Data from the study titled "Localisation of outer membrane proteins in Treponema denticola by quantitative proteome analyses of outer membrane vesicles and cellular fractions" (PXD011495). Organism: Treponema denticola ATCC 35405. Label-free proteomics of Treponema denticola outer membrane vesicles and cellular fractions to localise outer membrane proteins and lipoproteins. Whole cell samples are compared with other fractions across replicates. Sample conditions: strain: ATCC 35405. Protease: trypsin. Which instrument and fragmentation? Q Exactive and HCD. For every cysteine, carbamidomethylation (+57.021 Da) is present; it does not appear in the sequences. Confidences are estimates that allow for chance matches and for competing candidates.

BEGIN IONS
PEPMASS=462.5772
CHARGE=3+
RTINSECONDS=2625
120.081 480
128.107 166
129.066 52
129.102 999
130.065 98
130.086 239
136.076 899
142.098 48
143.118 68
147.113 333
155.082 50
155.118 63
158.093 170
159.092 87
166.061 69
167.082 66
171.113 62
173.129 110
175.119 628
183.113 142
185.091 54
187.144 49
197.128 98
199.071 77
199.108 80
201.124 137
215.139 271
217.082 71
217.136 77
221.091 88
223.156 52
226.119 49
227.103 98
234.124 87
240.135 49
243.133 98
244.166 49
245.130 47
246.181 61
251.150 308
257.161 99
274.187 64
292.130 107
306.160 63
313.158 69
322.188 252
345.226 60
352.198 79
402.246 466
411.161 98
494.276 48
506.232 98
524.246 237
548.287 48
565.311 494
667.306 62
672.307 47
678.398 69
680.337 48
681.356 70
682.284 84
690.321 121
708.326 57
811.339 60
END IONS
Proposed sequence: LHTGDPSIYGAVR
Assignment confidence: 99%
Other candidates: none in contention
Modified residues: none
Formula: C61H96N18O19
Calculated mass: 1384.7099 Da
Error: -0.1 ppm
Intensity explained: 52%
Cleavages seen: 9 of 12
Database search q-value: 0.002
From protein: Precorrin-4 C11-methyltransferase (cobM, Q73Q30)
Location: 76-88
Neutral mass: 1384.710 Da
Fragment ions:
129.066	internal GA
136.076	imm(Y)
143.118	internal AV-28
158.093	y1-17
167.082	internal PS-18
171.113	internal AV
173.129	internal SI-28
175.119	y1
183.113	internal SI-18
185.091	internal PS
201.124	internal SI
221.091	internal YG
223.156	a2
251.150	b2
257.161	y2-17
274.187	y2
292.130	internal YGA
345.226	y3
352.198	b3
402.246	y4
411.161	internal HTGD
506.232	b5-18
524.246	b5
548.287	y5-17
565.311	y5
678.398	y6
680.337	a7
690.321	b7-18
708.326	b7